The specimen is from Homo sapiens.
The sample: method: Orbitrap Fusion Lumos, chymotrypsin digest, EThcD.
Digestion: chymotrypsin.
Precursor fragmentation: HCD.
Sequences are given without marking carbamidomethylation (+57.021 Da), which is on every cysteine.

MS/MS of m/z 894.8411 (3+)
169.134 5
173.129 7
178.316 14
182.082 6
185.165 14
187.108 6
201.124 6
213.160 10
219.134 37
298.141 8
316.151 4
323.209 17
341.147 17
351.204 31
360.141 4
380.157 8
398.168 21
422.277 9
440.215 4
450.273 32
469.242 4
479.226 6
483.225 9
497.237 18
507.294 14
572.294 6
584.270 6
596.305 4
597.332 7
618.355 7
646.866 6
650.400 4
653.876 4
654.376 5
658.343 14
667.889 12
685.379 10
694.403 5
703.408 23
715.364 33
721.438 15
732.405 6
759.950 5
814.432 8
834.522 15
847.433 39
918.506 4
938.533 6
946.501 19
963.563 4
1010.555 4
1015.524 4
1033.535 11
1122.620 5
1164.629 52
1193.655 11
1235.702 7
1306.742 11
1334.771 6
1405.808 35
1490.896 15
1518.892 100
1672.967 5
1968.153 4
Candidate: LVTEELPRPSLVALPGPVVGPGAN(deam)VSL, probability 90%
Mass error: +0.4 ppm; Share of listed intensity explained: 64%; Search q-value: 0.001; Organism: Homo sapiens; Order taken from the database: L1-V2, T3-E5, P7-R8, P9-S10, P15-G16, P17-V18, P21-V25, S26-L27
What each peak is:
ion	m/z
a2	185.165
int(VS)	187.108
y2-18	201.124
b2	213.160
y2	219.134
int(PGAN(deam))	341.147
int(PGPV)	351.204
int(TEE)	360.141
int(PGAN(deam)V)	440.215
int(PGPVV)	450.273
int(PGPVVG)	507.294
b5	572.294
b11^2+	618.355
int(PRPSLV)	650.400
y7	658.343
b12^2+	667.889
b6	685.379
b13-18^2+	694.403
b13^2+	703.408
y8	715.364
b14^2+	759.950
y9	814.432
b8	938.533
y11	1010.555
b10	1122.620
y13	1164.629
b11	1235.702
b12	1334.771
b13	1405.808
a14	1490.896
b14	1518.892
b16	1672.967
b19	1968.153